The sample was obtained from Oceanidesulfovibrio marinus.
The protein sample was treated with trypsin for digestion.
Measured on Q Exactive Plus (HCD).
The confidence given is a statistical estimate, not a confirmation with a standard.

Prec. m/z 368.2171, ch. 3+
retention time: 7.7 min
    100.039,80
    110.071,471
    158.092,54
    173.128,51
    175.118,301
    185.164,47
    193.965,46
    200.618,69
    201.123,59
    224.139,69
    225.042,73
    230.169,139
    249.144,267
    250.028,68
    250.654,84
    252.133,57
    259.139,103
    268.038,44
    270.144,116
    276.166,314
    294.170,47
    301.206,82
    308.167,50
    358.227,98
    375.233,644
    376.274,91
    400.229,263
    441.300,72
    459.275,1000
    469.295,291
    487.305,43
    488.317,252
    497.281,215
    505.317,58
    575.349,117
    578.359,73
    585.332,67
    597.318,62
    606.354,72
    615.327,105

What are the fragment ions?
175.118 y1 +R, 400.229 y4 +PAG, 200.618 y4 2+, 497.281 y5 +P, 249.144 y5 2+, 301.206 b1 +(+229.16)-A, 469.295 b3 +PA, 606.354 b4 +H, 158.092 y1-NH3, 441.300 a3, 578.359 a4, 110.071 Imm-H, 230.169 intact tag

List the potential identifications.
#1 (+229.16)-APAHPPAGR [firm, 98%]

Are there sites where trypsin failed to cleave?
None present.

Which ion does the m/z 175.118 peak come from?
The peak at m/z 175.118 belongs to y1, i.e. the last residue (R), charge 1+.

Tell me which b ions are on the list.
b1, b3 and b4.

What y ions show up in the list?
y1, y4 and y5.